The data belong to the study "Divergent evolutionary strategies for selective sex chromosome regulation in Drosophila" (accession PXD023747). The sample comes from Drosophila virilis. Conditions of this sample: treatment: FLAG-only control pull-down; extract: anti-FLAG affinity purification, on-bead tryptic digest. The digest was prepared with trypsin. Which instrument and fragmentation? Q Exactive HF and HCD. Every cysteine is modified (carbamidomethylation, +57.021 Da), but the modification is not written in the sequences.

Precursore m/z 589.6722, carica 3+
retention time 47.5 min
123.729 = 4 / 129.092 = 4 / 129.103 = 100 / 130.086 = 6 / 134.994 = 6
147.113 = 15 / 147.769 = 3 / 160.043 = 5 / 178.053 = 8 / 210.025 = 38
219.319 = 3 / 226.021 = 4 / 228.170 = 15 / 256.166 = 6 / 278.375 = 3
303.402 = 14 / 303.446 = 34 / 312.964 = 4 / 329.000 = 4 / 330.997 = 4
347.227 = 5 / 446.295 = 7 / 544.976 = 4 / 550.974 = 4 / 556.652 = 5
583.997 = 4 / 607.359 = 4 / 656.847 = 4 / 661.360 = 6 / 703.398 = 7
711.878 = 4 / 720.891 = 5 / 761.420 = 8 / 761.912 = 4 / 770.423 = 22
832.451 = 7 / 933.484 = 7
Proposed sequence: VKVKLEHTEAADVSIK, probability 99%
Precursor error: +0.5 ppm
Bonds covered: 10 of 15
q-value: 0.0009
From protein: H/ACA snoRNP protein NHP2 (Dvir\GJ11595, B4LFM7)
Residues: 2-17
Species: Drosophila virilis
Order taken from the database: L5-H7, A10-D12, S14-I15
Assignments: y1-H2O (129.103), y1-NH3 (130.086), y1 (147.113), b2 (228.170), y3 (347.227), y4 (446.295), y15+++ (556.652), precursor-NH3+++ (583.997), y12++ (656.847), b12++ (661.360), y7 (703.398), y13-H2O++ (711.878), y13++ (720.891), y14-H2O++ (761.420), y14-NH3++ (761.912), y14++ (770.423), y8 (832.451), y9 (933.484)